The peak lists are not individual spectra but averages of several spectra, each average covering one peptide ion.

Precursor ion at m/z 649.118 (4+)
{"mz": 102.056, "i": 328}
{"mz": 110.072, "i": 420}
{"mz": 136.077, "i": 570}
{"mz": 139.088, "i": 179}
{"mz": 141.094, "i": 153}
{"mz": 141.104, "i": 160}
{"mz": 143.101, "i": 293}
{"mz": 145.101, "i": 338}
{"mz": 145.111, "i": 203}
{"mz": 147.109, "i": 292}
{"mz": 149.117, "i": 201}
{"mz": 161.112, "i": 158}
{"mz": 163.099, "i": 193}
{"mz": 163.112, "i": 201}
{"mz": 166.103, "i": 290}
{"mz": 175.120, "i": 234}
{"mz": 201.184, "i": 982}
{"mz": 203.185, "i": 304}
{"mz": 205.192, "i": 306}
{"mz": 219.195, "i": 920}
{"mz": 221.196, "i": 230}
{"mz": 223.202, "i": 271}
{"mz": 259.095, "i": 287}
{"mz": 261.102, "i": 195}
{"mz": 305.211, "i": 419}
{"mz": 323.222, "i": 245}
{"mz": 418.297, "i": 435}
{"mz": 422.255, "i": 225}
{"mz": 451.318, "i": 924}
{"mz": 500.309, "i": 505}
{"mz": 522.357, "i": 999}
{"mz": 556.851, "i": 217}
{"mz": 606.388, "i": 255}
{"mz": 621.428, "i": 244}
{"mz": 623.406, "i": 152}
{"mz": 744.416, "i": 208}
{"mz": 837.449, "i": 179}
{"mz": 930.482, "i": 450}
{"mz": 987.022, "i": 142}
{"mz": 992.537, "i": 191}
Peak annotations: 451.318 (y1+ +K(+304.21)), 522.357 (y2+ +A), 621.428 (y3+ +V), 418.297 (b1+ +(+304.21)-I), 744.416 (b7++), 837.449 (b9++ +AN(+0.98)), 930.482 (b11++ +GE), 987.022 (b12++ +L), 102.056 (E immonium), 136.077 (Y immonium), 305.211 (intact tag)
Sequences that fit: {"(+304.21)-ITEYEK(+304.21)DAN(+0.98)GELVAK(+304.21)": "very strong, 99%"}
PTMs: an iTRAQ 8-plex tag on the N-terminus, an iTRAQ 8-plex tag on K6, deamidation on N9 and an iTRAQ 8-plex tag on K15
Calculated monoisotopic mass: 2592.4415 Da
Protein match: DNA-directed RNA polymerase subunit beta' (rpoC, P0A8T7)
Residues: 552-566
Taxon: Escherichia coli

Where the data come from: The sample comes from Escherichia coli. Method used for fragmentation: HCD.